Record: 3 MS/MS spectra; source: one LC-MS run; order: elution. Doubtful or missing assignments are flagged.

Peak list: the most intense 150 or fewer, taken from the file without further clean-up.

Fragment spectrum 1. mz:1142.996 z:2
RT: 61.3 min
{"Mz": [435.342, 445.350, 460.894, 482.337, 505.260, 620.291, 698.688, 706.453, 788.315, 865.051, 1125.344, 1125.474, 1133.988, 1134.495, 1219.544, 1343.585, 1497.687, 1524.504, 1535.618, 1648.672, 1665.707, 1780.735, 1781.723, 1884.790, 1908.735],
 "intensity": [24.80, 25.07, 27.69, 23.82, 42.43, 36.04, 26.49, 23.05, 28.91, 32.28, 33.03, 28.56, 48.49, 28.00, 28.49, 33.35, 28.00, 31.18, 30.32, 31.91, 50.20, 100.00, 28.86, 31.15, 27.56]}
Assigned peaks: 505.260 y5, 620.291 y6, 1497.687 y14, 788.315 b6, 1665.707 b14, 1780.735 b15, 1648.672 b14-NH3, 1133.988 precursor-H2O²⁺, 1134.495 precursor-H2O²⁺ isotope, 1781.723 b15 isotope
Top hit: REDEEESLNEVGYDDIGGCR
Match confidence: toss-up

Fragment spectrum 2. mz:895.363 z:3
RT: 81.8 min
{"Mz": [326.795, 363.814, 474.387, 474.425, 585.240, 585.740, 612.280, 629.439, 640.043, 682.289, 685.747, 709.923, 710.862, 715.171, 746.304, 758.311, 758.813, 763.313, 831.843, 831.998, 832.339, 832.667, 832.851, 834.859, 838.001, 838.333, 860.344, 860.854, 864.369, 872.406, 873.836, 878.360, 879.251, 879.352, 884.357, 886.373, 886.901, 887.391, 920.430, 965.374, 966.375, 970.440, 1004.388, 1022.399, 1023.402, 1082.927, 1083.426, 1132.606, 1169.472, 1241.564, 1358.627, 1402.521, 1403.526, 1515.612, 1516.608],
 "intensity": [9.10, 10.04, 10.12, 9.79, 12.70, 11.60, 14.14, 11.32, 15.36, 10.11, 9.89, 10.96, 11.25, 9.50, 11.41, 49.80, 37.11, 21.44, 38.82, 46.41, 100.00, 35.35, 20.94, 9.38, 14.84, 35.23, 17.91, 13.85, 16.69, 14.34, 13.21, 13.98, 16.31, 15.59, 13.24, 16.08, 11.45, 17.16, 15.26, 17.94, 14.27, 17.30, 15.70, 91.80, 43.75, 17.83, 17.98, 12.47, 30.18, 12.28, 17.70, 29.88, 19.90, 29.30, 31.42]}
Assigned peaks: 763.313 y6, 965.374 y8, 1022.399 y9, 1169.472 y10, 585.240 y10²⁺, 838.001 y22³⁺, 1402.521 b13, 1515.612 b14, 860.344 y7-H2O, 1004.388 y9-H2O, 585.740 y10²⁺ isotope, 838.333 y22³⁺ isotope, 966.375 y8 isotope, 1023.402 y9 isotope, 1403.526 b13 isotope, 1516.608 b14 isotope
Top hit: ATPAEDDEDDDIDLFGSDNEEEDK
Match confidence: very likely

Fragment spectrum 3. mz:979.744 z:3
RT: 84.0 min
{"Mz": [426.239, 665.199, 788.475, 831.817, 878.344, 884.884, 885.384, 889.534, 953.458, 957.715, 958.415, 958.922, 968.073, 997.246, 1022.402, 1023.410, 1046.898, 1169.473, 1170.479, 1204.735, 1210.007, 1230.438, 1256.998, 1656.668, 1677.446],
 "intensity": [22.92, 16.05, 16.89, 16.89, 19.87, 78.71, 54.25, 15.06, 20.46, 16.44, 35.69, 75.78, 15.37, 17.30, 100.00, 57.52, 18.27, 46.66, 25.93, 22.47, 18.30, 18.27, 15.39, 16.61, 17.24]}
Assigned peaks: 878.344 y7, 1022.402 y9, 1169.473 y10, 426.239 b4, 884.884 b16²⁺, 958.415 b17²⁺, 885.384 b16²⁺ isotope, 958.922 b17²⁺ isotope, 1023.410 y9 isotope, 1170.479 y10 isotope
Top hit: [Formyl]-KPATPAEDDEDDDIDLFGSDNEEEDK
Match confidence: long shot

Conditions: Sample species: Homo sapiens. The study determined cryo-EM structures of the metabotropic glutamate receptor mGlu3 bound to beta-arrestin 1 and used mass spectrometry to confirm the receptor phosphorylation sites introduced by GRK2. A single purified mGlu3-beta-arrestin1-scFv30 complex from co-transfected HEK293F cells was digested, phosphopeptide-enriched and analysed. Digestion protease: trypsin. Spectra were recorded on Orbitrap Fusion using CID fragmentation.